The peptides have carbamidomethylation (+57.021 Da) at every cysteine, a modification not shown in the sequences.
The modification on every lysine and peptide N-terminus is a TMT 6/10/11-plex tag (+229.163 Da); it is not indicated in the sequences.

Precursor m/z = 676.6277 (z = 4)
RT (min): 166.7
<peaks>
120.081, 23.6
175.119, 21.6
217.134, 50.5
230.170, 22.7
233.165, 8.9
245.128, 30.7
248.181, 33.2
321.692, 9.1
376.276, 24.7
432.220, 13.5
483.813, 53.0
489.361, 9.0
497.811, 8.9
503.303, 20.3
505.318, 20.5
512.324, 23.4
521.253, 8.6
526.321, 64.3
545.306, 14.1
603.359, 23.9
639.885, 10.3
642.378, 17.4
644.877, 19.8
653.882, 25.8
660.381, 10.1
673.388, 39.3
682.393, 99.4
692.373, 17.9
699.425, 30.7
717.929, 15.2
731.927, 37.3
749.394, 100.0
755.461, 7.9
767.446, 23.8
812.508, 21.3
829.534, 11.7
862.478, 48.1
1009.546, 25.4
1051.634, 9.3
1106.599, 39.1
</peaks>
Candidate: ATTPVIM[+15.9949]VGPGTGVAPFIGFIQER
Confidence: fairly confident
Lower-ranked matches: none close
PTMs: oxidation on M7 | Chemical formula: C121[13C]4H200N29[15N]O34S | Precursor mass error: +5.5 ppm | Explained intensity: 37% | Bonds covered: 11 of 23 | From protein: NADPH--cytochrome P450 reductase (POR, P16435) | Residues: 524-547 | Taxon: Homo sapiens | Measured neutral mass: 2702.482 Da | Residues whose order the peaks leave open: A1-T3, P4-V5, M7-A15, Q22-E23
Peak identities:
* 749.394 = y6
* 862.478 = y7
* 1106.599 = y9
* 699.425 = b5
* 1009.546 = y8
* 120.081 = imm F
* 230.170 = cleaved tag
* 175.119 = y1
* 812.508 = b6
* 503.303 = b3
* 692.373 = y5
* 545.306 = y4
* 432.220 = y3
* 1051.634 = b9-CH4SO

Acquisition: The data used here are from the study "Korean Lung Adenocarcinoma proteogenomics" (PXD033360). This sample is of Homo sapiens origin. Sample conditions: material: lung tissue; clinical group: never-smoker lung adenocarcinoma without EGFR or ALK alteration; extract: tryptic peptides, high-pH reversed-phase fraction, global proteome; fraction: 19. Digestion: trypsin. The instrument in this experiment was Q Exactive; ions were fragmented by HCD.